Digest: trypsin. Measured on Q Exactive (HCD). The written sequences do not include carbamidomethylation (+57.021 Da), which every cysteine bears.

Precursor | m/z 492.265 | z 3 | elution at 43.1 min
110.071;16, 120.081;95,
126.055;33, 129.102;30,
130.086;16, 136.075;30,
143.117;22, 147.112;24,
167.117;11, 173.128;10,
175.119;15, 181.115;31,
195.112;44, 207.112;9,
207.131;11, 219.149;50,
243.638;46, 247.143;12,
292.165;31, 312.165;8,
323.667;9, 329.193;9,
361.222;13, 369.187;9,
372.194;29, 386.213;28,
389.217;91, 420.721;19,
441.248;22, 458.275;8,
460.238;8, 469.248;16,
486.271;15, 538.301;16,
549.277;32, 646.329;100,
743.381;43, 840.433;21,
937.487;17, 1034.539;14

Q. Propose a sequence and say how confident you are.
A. FVPPPPPPPYGPGR (near certain, 99%)

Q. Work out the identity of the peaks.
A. {"120.081": "imm F", "136.075": "imm Y", "167.117": "internal-PP-CO", "175.119": "y1", "195.112": "internal-PP", "219.149": "a2", "247.143": "b2", "292.165": "internal-PPP", "312.165": "y3-NH3", "323.667": "y6++", "329.193": "y3", "369.187": "y4-NH3", "372.194": "y7++", "386.213": "y4", "389.217": "internal-PPPP", "420.721": "y8++", "441.248": "b4", "469.248": "y9++", "486.271": "internal-PPPPP", "538.301": "b5", "549.277": "y5", "646.329": "y6", "743.381": "y7", "840.433": "y8", "937.487": "y9", "1034.539": "y10"}

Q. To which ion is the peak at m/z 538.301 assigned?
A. For m/z 538.301, the assignment is b5: the first 5 residues (FVPPP), charge 1+.

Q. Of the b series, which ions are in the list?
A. b2, b4 and b5.

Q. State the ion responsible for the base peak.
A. m/z 646.329 is assigned as y6, that is, the last 6 residues (PYGPGR), charge 1+.